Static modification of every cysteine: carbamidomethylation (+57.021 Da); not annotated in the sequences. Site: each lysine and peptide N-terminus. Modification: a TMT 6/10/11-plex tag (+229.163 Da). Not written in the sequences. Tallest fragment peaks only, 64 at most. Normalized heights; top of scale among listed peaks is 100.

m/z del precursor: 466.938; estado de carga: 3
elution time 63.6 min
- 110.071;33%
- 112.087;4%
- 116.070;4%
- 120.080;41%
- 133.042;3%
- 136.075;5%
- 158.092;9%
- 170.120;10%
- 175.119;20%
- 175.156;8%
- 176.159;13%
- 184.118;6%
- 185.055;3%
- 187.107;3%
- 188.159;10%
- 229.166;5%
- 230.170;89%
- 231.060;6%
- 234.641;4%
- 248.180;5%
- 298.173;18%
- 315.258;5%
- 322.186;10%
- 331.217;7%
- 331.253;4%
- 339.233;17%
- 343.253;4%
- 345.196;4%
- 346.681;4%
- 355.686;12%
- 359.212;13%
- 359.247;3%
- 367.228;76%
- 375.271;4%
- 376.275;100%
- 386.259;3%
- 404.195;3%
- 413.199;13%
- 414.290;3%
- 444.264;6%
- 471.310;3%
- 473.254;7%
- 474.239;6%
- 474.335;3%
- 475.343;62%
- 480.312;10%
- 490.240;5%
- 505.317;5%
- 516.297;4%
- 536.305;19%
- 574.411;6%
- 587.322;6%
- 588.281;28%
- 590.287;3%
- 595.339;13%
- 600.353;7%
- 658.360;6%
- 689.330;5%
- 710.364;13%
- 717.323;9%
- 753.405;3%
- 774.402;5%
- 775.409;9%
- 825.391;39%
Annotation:
376.275 y1
475.343 y2
574.411 y3
367.228 b1
184.118 b1++
480.312 b2
595.339 b3
298.173 b3++
710.364 b4
355.686 b4++
825.391 b5
413.199 b5++
359.247 y1-NH3
346.681 b4-H2O++
404.195 b5-H2O++
339.233 a1
231.060 internal N[+0.9840]D
110.071 imm(H)
230.170 tag ion
Interpretation: HLN[+0.9840]DDVVK
Probability: 0.99
Elemental formula: C56[13C]8H105N13[15N]2O19 | Theoretical neutral mass: 1397.7920 Da | Share of listed intensity explained: 60% | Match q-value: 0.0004

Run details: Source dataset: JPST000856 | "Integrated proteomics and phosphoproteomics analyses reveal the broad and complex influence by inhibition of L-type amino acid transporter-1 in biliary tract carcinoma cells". The analysed material came from Homo sapiens. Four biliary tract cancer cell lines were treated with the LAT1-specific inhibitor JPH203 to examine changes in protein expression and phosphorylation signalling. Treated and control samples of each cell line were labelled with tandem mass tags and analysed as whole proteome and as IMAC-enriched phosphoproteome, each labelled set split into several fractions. Experimental condition: strain: KKU-213; material: biliary tract cancer cells; extract: whole proteome. Proteolysis was carried out with trypsin. MS instrument: Q Exactive.